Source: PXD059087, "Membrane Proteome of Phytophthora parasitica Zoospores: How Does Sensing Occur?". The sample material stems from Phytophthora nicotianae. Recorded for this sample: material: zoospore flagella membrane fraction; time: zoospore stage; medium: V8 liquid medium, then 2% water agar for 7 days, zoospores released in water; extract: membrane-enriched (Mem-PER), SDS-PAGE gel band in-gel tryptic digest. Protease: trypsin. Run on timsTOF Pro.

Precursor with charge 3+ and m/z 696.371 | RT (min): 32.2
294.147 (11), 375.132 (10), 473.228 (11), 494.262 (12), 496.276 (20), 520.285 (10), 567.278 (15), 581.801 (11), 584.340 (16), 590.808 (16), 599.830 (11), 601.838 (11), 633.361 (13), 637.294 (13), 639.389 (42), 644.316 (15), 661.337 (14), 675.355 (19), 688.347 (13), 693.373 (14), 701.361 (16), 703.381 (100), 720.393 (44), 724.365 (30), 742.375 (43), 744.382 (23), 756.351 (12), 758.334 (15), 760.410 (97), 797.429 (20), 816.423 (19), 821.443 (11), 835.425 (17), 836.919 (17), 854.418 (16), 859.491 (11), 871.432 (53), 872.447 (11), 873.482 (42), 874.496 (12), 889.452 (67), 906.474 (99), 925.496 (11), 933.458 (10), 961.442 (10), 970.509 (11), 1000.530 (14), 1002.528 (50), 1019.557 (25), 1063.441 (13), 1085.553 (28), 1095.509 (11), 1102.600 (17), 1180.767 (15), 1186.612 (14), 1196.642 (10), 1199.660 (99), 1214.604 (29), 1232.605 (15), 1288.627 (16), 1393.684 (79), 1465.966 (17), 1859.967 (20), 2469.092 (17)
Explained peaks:
mz,ion
294.147,y2
703.381,y7
760.410,y8
873.482,y9
1002.528,y10
599.830,y12^2
1859.967,y19
742.375,b8
889.452,b9
1085.553,b11
1214.604,b12
567.278,b6-NH3
724.365,b8-H2O
871.432,b9-H2O
1186.612,a12
496.276,int. PVELG
Match: VQTSPAGTFPVELGPAVAAM(ox)K (90%)
Intensity explained: 39%; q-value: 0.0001; Precursor neutral mass: 2086.091 Da; Order not fixed by the main ion series: V1-Q2, T3-T8, P10-V11, P15-A19, M20-K21
Probable co-eluting peptide: DVC(cam)LWSLSTGGAK (2+, m/z 697.35): b3 375.132, y7 633.361, y8 720.393, y9 906.474, b8 961.442, y10 1019.557